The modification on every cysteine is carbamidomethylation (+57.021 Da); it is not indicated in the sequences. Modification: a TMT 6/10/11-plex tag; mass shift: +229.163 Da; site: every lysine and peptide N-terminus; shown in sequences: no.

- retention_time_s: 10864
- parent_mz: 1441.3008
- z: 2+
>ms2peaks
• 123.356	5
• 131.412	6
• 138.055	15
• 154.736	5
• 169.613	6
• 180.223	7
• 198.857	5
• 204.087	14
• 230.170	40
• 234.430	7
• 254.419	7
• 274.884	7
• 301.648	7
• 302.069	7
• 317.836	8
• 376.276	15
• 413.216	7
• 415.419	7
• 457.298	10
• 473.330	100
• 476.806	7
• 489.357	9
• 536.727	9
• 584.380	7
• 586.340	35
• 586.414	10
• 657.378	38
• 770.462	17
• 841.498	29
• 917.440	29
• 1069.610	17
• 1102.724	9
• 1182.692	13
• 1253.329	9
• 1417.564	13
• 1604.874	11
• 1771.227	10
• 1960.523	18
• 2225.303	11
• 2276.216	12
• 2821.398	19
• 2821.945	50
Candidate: NLEALALDLMEPEQAVDLTLPK [90%]
Molecular formula: C123[13C]8H219N27[15N]2O40S
Calculated monoisotopic mass: 2880.5924 Da
Mass error: -1.9 ppm
Bonds covered: 10 of 21
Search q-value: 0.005
Precursor neutral mass: 2880.587 Da
Assigned peaks:
- y1, 376.276
- y2, 473.330
- y3, 586.414
- b2, 457.298
- b3, 586.340
- b4, 657.378
- b5, 770.462
- b6, 841.498
- b8, 1069.610
- b9, 1182.692
- intact tag, 230.170

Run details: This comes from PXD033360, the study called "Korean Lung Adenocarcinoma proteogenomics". This one is from Homo sapiens. Conditions of this sample: material: lung tissue; clinical group: never-smoker lung adenocarcinoma without EGFR or ALK alteration; extract: tryptic peptides, high-pH reversed-phase fraction, global proteome; fraction: 17. Peptides were produced with trypsin as the protease. Instrument = Q Exactive; fragmentation = HCD.